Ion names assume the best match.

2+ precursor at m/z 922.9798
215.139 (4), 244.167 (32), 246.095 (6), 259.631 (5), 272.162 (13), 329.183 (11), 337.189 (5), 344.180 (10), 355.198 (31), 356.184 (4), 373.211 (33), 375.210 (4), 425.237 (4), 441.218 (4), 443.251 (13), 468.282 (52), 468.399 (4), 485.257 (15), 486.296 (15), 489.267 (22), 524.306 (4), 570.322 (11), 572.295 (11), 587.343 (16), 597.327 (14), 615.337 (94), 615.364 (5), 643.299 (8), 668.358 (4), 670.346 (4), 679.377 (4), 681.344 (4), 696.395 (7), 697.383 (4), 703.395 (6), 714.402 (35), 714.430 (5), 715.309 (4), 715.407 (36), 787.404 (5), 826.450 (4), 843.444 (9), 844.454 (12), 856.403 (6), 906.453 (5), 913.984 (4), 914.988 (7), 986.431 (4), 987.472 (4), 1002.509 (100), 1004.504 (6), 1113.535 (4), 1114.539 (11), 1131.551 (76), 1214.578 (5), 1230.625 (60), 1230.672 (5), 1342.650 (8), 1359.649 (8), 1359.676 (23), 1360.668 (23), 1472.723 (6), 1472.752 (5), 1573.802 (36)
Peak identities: y4 (489.267); y6 (703.395); y9 (1002.509); y10 (1131.551); y11 (1230.625); y12 (1359.676); y13 (1472.752); y14 (1573.802); y14 2+ (787.404); b2 (272.162); b3 (373.211); b4 (486.296); b5 (615.337); b6 (714.402); b7 (843.444); y10-H2O (1113.535); y10-NH3 (1114.539); y12-NH3 (1342.650); b3-H2O (355.198); b4-H2O (468.282); b5-H2O (597.327); b6-H2O (696.395); a2 (244.167); a5 (587.343); prec-H2O 2+ (913.984); int(IT) (215.139); int(TLE) (344.180); int(TLEV) (443.251); int(PSDTIE) (643.299)
Call: (+57.02)-TITLEVEPSDTIENVK 0.25; alternatively something unlisted 0.75
Measured neutral mass: 1843.945 Da

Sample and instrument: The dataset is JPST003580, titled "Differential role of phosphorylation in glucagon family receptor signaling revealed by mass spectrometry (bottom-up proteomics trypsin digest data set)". The sample was prepared from Homo sapiens. Recorded for this sample: strain: FreeStyle 293-F; material: cells; treatment: glucagon (1-29); dose: 1 µM; time: 10 min. Cleaved with trypsin.